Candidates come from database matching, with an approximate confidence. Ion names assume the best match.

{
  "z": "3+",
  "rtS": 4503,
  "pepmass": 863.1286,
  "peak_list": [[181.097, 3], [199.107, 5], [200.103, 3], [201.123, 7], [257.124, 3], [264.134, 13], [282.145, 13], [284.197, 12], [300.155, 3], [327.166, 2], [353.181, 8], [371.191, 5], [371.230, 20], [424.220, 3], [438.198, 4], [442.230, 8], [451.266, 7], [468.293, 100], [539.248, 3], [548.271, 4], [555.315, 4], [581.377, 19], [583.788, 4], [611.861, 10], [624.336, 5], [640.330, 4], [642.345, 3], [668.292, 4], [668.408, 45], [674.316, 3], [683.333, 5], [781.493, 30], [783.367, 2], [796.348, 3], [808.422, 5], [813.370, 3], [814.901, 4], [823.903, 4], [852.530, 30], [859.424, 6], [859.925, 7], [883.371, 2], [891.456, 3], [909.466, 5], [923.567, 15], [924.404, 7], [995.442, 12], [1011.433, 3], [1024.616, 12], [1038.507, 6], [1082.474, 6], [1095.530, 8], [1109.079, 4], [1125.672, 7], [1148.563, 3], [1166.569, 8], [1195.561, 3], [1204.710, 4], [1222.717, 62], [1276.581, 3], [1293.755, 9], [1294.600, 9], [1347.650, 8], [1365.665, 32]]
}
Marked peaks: 468.29 y4, 581.38 y5 +L, 668.41 y6 +S, 781.49 y7 +L, 852.53 y8 +A, 923.57 y9 +A, 1024.62 y10 +T, 1125.67 y11 +T, 1222.72 y12 +P, 611.86 y12^2, 1293.76 y13 +A, 1109.08 y23^2, 284.20 b3 +AVL, 371.23 b4 +S, 640.33 b7 +PDG, 808.42 b9 +PA, 909.47 b10 +T, 1038.51 b11 +E, 1095.53 b12 +G, 1166.57 b13 +A, 1365.67 b15 +QA, 451.27 y4-NH3, 1204.71 y12-H2O, 891.46 b10-H2O, 1148.56 b13-H2O, 1347.65 b15-H2O, 181.10 int(PT-H2O), 199.11 int(PT), 200.10 int(AQ), 201.12 int(LS), 257.12 int(GAQ), 282.15 int(PTT-H2O), 300.16 int(PTT), 327.17 int(GPAT), 371.19 int(APTT), 438.20 int(PDGPA), 442.23 int(PTTAA), 539.25 int(PDGPAT), 555.32 int(PTTAAL)
Call: AVLSPDGPATEGAQAPTTAALSLPPVR, probability 0.99
Monoisotopic mass: 2586.3653 Da; Error: -0.5 ppm; Bond coverage: 18 of 26; Protein: Pyrrolo-quinoline quinone (Pden_2426, A1B4R9); Location: 35-61; Protein's organism: Paracoccus denitrificans

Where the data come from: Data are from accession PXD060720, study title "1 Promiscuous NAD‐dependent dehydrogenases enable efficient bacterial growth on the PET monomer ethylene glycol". The sample originates from Paracoccus denitrificans SD1. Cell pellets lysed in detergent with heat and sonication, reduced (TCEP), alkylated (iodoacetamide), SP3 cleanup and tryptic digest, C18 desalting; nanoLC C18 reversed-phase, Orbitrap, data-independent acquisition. Experimental condition: material: cells. Peptides were produced with trypsin as the protease. Setup: Orbitrap Exploris 480, HCD.